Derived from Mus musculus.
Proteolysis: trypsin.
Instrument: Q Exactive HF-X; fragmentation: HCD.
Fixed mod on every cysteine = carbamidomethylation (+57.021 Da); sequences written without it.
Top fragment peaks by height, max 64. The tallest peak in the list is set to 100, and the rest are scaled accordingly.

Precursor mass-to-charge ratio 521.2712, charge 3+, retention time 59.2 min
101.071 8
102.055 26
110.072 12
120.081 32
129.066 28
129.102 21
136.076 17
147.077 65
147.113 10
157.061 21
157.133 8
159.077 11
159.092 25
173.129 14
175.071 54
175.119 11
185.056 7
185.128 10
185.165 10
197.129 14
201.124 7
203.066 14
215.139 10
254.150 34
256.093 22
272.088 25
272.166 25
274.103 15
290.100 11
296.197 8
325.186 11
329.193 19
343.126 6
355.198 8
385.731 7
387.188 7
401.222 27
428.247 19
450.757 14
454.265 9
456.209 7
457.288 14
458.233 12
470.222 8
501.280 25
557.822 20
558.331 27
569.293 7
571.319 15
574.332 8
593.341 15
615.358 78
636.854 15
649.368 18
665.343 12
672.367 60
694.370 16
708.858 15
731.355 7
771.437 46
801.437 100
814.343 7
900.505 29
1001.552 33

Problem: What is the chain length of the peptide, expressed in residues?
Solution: A total of 15 residues.

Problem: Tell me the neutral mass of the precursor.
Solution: 1560.792 Da, where the mass equals 3 times (m/z − 1.00728).

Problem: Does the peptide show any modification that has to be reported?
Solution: No reportable modification.

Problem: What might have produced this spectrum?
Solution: SSDSALTVWGTGKPR (confidence 99%)

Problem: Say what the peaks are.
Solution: 801.437 is y7 | 615.358 is y6 | 147.077 is a2 | 175.071 is b2 | 1001.552 is y9 | 900.505 is y8 | 401.222 is y7++ | 558.331 is y5 | 272.088 is b3-H2O | 159.092 is immonium W | 501.280 is y9++ | 256.093 is int DSA-H2O | 157.061 is b2-H2O | 557.822 is y10++ | 694.370 is y13++ | 636.854 is y12++ | 274.103 is int DSA | 593.341 is y11++ | 197.129 is int LT-H2O | 203.066 is int SD | 450.757 is y8++ | 173.129 is int TV-CO | 457.288 is y4 | 290.100 is b3 | 175.119 is y1 | 185.128 is int AL | 215.139 is int LT | 157.133 is int AL-CO | 185.056 is int SD-H2O | 201.124 is int TV | 387.188 is int DSAL
Likely interfering peptide: GTIVTIEGPR, charge 2, m/z 521.80; its peaks: 159.077 is b2 | 329.193 is y3 | 458.233 is y4 | 571.319 is y5 | 672.367 is y6 | 771.437 is y7